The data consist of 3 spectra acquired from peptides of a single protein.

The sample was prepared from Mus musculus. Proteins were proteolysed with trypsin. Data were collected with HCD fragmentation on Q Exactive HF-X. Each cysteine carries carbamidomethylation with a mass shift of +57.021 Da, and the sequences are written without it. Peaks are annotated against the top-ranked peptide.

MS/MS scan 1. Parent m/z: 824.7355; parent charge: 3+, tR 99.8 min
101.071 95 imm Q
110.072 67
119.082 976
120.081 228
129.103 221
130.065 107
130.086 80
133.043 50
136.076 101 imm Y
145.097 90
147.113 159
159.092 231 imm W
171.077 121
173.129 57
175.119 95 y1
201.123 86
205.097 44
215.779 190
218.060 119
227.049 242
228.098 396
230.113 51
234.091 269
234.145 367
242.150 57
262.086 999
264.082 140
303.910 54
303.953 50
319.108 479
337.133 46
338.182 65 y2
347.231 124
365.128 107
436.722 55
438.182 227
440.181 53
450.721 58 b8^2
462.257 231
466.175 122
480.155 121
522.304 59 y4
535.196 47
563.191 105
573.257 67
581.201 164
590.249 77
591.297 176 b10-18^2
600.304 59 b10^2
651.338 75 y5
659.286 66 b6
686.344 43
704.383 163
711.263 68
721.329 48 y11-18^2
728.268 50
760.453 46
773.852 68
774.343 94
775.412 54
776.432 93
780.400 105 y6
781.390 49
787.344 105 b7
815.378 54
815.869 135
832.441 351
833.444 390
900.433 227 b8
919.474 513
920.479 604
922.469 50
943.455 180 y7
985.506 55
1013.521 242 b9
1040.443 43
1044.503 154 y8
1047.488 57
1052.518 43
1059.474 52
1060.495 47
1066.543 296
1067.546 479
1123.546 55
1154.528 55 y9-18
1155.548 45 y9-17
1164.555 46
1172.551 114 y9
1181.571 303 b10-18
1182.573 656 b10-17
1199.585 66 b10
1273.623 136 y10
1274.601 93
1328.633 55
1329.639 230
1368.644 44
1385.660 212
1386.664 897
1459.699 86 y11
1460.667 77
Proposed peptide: SRGWGDQLIWTQTYEEALYR (secure, 99%)

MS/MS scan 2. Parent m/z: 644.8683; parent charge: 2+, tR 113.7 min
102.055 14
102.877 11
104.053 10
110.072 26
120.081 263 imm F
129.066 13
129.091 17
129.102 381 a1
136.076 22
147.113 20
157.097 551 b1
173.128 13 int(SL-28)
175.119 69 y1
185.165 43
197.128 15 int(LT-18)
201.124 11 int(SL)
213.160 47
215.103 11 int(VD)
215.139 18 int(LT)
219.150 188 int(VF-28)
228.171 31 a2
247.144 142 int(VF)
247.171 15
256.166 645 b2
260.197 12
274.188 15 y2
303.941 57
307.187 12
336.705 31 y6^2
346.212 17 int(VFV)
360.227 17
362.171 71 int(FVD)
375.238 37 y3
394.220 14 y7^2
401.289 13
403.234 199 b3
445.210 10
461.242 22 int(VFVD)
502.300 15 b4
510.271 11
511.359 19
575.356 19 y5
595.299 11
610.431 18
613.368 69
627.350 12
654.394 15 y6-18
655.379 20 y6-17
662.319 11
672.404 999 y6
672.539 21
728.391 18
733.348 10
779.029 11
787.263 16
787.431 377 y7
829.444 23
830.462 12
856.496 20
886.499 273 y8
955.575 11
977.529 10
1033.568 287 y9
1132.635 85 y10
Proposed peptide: (carb)-IVFVDPSLTVR (probable, 90%)

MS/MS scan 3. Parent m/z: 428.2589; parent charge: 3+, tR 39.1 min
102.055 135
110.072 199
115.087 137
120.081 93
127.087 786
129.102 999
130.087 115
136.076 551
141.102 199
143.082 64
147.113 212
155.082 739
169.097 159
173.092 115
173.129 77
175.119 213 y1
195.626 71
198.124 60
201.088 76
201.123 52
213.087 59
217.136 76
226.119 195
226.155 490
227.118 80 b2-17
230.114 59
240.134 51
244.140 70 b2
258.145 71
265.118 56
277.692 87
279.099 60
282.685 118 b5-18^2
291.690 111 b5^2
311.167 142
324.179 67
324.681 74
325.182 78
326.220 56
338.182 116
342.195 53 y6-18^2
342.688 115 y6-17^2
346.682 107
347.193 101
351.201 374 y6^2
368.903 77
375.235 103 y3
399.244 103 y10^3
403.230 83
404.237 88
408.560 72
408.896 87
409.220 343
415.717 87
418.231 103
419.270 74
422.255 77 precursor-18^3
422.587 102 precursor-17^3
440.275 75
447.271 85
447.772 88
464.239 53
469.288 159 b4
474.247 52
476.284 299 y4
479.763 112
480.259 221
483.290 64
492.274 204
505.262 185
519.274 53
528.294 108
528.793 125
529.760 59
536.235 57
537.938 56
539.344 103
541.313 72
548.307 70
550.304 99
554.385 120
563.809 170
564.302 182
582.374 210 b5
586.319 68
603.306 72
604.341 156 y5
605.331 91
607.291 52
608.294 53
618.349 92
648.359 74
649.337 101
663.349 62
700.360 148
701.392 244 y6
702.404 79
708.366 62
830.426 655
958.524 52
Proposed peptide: SRPKLPQTLSR (secure, 99%)

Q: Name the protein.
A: Anterior gradient protein 2 homolog (Agr2, O88312).

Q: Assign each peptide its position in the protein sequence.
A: SRPKLPQTLSR (36-46), SRGWGDQLIWTQTYEEALYR (45-64), IVFVDPSLTVR (128-138).

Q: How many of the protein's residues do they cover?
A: Sequence coverage is 23% (40 of 175 residues).